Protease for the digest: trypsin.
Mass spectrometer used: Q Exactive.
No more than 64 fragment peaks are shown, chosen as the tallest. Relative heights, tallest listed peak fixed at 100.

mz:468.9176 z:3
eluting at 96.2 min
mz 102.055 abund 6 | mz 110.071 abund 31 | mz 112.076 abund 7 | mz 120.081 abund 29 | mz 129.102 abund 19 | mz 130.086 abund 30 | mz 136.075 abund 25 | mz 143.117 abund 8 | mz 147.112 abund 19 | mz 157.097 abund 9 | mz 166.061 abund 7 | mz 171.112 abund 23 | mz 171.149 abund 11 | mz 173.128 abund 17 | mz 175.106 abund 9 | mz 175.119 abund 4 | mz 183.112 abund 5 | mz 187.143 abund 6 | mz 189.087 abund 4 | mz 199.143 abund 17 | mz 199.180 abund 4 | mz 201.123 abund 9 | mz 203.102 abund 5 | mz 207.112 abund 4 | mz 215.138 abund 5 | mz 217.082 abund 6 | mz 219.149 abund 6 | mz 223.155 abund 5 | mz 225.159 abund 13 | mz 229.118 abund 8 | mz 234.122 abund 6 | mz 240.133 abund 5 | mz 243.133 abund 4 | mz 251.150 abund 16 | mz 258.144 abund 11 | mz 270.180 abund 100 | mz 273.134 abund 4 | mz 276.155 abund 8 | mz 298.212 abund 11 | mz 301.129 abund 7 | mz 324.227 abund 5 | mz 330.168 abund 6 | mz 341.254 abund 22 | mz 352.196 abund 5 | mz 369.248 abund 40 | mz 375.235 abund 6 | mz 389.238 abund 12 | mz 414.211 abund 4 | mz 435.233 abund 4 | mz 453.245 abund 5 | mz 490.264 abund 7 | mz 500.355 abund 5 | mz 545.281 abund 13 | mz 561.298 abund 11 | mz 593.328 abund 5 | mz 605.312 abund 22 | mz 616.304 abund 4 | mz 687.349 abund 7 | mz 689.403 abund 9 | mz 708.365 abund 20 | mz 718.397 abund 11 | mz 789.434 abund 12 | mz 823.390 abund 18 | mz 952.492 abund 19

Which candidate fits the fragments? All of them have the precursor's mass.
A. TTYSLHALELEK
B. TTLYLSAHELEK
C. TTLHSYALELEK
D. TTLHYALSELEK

Choice D (TTLHYALSELEK). Counting the matched b and y ions gives 4 for A, 5 for B, 7 for C and 12 for D.

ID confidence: 0.99
Annotation:
- imm. E, 102.055
- imm. H, 110.071
- y1-H2O, 129.102
- y1-NH3, 130.086
- imm. Y, 136.075
- y1, 147.112
- a2, 175.106
- b2, 203.102
- y2-H2O, 258.144
- y2, 276.155
- LSE internal, 330.168
- TLH internal, 352.196
- y3, 389.238
- LHY internal, 414.211
- b4-H2O, 435.233
- b4, 453.245
- y9++, 545.281
- y5, 605.312
- b5, 616.304
- b6, 687.349
- y6, 718.397
- y7, 789.434
- y8, 952.492